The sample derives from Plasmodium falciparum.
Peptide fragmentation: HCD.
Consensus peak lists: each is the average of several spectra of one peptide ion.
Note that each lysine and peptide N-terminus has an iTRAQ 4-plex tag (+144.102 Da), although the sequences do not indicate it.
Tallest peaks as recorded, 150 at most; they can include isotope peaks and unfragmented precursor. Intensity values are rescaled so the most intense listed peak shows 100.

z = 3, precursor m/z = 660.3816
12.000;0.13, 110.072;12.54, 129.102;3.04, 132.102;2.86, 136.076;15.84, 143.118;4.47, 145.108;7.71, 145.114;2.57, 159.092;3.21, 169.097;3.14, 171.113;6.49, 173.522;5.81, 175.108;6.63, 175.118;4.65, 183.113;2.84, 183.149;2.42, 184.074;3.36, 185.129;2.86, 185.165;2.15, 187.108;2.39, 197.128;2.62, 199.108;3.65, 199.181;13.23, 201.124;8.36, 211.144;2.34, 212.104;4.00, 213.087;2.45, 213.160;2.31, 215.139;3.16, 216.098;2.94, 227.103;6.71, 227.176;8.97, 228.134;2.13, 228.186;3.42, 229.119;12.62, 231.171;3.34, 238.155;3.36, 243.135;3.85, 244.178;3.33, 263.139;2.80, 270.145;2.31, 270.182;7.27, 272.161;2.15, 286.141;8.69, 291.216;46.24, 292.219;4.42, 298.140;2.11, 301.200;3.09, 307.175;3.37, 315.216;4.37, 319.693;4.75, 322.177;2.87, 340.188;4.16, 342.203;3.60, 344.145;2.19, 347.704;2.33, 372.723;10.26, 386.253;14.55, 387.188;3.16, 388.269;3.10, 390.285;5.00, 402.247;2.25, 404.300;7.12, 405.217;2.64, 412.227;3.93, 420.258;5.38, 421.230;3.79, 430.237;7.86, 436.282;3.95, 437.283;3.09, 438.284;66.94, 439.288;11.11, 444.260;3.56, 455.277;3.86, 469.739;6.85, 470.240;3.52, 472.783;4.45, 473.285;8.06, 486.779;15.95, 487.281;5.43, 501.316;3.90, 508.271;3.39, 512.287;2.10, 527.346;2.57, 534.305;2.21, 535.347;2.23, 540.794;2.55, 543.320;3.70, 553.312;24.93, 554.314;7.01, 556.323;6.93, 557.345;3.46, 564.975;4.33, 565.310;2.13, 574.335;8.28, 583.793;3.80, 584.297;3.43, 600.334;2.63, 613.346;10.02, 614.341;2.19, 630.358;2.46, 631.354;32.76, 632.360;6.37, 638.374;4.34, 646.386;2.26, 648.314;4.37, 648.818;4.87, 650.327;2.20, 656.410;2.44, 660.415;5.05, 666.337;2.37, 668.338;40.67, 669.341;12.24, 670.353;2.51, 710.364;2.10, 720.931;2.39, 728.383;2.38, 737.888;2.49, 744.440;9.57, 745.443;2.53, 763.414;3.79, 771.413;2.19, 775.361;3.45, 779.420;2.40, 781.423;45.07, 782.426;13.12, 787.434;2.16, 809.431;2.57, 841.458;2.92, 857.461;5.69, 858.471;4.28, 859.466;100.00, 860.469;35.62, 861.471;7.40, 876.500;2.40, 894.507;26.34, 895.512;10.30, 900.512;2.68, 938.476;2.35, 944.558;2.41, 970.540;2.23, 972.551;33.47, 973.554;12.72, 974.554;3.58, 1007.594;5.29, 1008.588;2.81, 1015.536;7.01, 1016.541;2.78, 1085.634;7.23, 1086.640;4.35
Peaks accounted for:
ion	m/z
y1	291.216
y2	438.284
y3	553.312
y4	668.338
y5	781.423
y6	894.507
y7	1007.594
b1	244.178
b2	315.216
b3	386.253
b4	473.285
b5	574.335
b6	631.354
b7	744.440
b8	859.466
b9	972.551
b10	1085.634
y4-H2O	650.327
y5-H2O	763.414
y6-H2O	876.500
b4-H2O	455.277
b5-H2O	556.323
b6-H2O	613.346
b8-H2O	841.458
a9	944.558
int. GI-CO	143.118
int. GI	171.113
int. LL-CO	199.181
int. ID-CO	201.124
int. LL	227.176
int. ID	229.119
int. TGI	272.161
int. GID	286.141
int. IDL	342.203
int. LDD	344.145
int. TGID	387.188
tag ion	145.108
y1 iso1	292.219
y2 iso1	439.288
y3 iso1	554.314
b6-H2O iso1	614.341
b6 iso1	632.360
y4 iso1	669.341
y4 iso2	670.353
b7 iso1	745.443
y5 iso1	782.426
b8 iso1	860.469
b8 iso2	861.471
y6 iso1	895.512
b9 iso1	973.554
b9 iso2	974.554
y7 iso1	1008.588
b10 iso1	1086.640
Putative IDs:
#1 VAASTGIDLLLLDDFK, probability 99%
Modified residues: only the fixed ones
Intensity explained: 66%
Bonds covered: 15 of 15
Residues whose order the peaks leave open: none